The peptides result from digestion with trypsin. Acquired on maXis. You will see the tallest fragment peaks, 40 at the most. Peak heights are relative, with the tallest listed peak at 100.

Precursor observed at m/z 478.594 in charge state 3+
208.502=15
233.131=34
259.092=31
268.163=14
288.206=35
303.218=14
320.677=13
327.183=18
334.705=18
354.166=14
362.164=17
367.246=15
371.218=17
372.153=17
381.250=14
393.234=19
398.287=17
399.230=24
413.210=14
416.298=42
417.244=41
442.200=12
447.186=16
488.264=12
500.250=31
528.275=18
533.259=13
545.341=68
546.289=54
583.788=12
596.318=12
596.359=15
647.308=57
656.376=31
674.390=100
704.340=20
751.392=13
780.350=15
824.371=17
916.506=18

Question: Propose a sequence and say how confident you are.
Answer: M(+15.99)LKEEIEELRK
Probability correct: 0.99
Other candidates: none in contention

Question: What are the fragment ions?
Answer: 233.131 -> a2; 259.092 -> internal EE; 303.218 -> y2; 371.218 -> b3-H2O; 398.287 -> y3-H2O; 416.298 -> y3; 500.250 -> b4-H2O; 528.275 -> internal EELR; 545.341 -> y4; 647.308 -> b5; 656.376 -> y5-H2O; 674.390 -> y5; 916.506 -> y7